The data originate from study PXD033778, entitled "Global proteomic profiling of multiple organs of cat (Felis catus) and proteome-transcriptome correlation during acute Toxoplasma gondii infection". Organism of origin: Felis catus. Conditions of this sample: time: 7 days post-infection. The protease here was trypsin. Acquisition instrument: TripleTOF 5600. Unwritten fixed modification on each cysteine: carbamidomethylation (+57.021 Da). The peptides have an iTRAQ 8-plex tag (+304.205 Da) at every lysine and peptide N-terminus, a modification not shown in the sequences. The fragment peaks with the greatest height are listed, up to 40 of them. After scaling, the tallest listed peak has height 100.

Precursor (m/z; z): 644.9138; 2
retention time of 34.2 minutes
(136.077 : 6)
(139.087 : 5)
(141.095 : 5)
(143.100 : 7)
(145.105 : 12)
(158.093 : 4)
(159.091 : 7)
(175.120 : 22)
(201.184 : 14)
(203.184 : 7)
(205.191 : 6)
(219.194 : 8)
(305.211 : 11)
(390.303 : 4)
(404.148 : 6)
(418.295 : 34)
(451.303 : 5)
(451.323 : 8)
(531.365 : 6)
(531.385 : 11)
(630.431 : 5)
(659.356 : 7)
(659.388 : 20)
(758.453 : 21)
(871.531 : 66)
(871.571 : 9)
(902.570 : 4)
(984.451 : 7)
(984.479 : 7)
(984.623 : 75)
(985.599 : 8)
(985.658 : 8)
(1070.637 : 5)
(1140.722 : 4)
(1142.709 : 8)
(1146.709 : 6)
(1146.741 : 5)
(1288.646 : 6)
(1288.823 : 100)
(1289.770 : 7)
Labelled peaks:
m/z 158.093: y1-NH3
m/z 175.120: y1
m/z 390.303: a1
m/z 418.295: b1
m/z 531.385: b2
m/z 659.388: y6
m/z 758.453: y7
m/z 871.531: y8
m/z 902.570: b6
Possible identities:
1. ILVGTNLVR, probability 99%
Calculated mass: 1287.8181 Da; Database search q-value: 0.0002; Residues the ladder does not order: G4-N6, L7-V8